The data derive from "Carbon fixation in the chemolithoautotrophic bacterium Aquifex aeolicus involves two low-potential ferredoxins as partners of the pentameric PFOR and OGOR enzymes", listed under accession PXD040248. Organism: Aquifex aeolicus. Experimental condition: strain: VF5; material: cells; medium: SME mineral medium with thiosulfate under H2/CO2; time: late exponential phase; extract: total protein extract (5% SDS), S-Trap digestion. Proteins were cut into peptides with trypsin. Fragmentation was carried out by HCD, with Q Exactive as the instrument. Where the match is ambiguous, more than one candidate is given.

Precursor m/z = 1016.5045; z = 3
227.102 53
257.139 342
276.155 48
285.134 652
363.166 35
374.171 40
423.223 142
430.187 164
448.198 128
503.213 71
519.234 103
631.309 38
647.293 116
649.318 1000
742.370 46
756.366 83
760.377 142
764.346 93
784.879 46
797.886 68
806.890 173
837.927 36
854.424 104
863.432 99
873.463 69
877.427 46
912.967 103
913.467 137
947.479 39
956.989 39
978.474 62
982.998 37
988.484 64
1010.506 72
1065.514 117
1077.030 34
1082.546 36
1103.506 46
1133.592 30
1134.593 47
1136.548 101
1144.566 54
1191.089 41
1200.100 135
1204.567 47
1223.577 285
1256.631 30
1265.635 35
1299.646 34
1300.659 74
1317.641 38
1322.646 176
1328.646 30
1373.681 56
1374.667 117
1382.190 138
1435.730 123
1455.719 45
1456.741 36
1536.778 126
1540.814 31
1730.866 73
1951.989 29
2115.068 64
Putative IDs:
#1 HFYAQIIDDTIGHTLVSASTLDPEFEK - 99%
Molecular formula: C138H207N33O45
Mass error: -0.2 ppm
Bond coverage: 24 of 26
Protein match: Large ribosomal subunit protein uL18 (rplR, O67564)
Species: Aquifex aeolicus
Precursor neutral mass: 3046.492 Da
Order not shown by the fragments: P23-E24, E26-K27
Peak identities: 227.102 internal PE, 257.139 a2, 276.155 y2, 285.134 b2, 363.166 internal YAQ, 374.171 internal PEF, 423.223 y3, 430.187 b3-H2O, 448.198 b3, 503.213 internal PEFE, 519.234 b4, 631.309 y5-H2O, 647.293 b5, 649.318 y5, 742.370 b6-H2O, 756.366 b13²⁺, 760.377 b6, 764.346 y6, 797.886 b14-H2O²⁺, 806.890 b14²⁺, 854.424 b15-H2O²⁺, 863.432 b15²⁺, 873.463 b7, 877.427 y7, 912.967 b16²⁺, 913.467 y17-H2O²⁺, 947.479 b17-H2O²⁺, 978.474 y8, 982.998 b18-H2O²⁺, 988.484 b8, 1010.506 parent-H2O³⁺, 1065.514 y9, 1077.030 b20-H2O²⁺, 1103.506 b9, 1136.548 y10, 1144.566 y21²⁺, 1191.089 b22-H2O²⁺, 1200.100 b22²⁺, 1204.567 b10, 1223.577 y11, 1256.631 y23-NH3²⁺, 1299.646 b11-H2O, 1300.659 y24²⁺, 1317.641 b11, 1322.646 y12, 1373.681 y25-NH3²⁺, 1374.667 b12, 1382.190 y25²⁺, 1435.730 y13, 1455.719 y26²⁺, 1536.778 y14, 1730.866 y16